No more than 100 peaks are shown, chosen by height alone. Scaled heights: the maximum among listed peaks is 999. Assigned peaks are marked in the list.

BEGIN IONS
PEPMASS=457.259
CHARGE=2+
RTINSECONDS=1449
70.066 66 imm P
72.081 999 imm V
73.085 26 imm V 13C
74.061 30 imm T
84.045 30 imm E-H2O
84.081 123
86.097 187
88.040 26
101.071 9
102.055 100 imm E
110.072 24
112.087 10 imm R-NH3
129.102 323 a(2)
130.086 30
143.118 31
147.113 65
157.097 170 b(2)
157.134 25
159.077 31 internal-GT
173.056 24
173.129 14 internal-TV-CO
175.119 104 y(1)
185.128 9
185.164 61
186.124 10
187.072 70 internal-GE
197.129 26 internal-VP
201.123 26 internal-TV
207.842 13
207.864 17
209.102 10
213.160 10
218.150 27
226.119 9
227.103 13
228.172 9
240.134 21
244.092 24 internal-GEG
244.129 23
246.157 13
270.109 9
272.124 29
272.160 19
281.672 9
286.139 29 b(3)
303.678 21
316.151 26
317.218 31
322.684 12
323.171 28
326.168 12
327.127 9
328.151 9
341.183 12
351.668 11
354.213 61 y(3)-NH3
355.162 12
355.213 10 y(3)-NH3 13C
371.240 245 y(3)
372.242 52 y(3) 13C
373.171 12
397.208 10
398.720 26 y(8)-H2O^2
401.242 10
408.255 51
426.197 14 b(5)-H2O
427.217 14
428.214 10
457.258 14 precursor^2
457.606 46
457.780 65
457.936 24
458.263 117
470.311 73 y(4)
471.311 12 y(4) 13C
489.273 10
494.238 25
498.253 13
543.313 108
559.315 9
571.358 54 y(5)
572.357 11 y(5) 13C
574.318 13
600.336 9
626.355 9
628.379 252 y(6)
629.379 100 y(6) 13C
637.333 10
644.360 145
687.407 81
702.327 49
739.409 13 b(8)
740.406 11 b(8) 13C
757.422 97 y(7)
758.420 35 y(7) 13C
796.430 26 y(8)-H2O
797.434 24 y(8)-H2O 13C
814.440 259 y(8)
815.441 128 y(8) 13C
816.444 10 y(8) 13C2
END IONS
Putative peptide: VGEGTVPVR 0.99
Modifications: none
Calculated mass: 912.5029 Da
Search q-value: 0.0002
Protein: Phosphoenolpyruvate carboxylase (ppc, A0AA88Z659)
Precursor neutral mass: 912.503 Da
Order taken from the database: P7-V8
Likely interfering peptide: DGVTPEVAK, 2+, precursor 458.24. Ions: y(1) 147.113, b(2) 173.056, y(2) 218.150, b(3) 272.124, y(3) 317.218, b(4) 373.171, y(5) 543.313, y(6) 644.360

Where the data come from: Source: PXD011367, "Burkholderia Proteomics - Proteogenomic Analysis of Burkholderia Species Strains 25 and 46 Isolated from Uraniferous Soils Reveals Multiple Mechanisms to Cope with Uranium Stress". The sample derives from Burkholderia sp. H5.7(2011). The sample: strain: SRS-46; genome: SAMN08567954; material: cells; treatment: uranyl nitrate; dose: 1000 µM uranium; time: 1 day; medium: 4 M medium with 0.04% yeast extract. Cleaved with trypsin. Instrument = Q Exactive.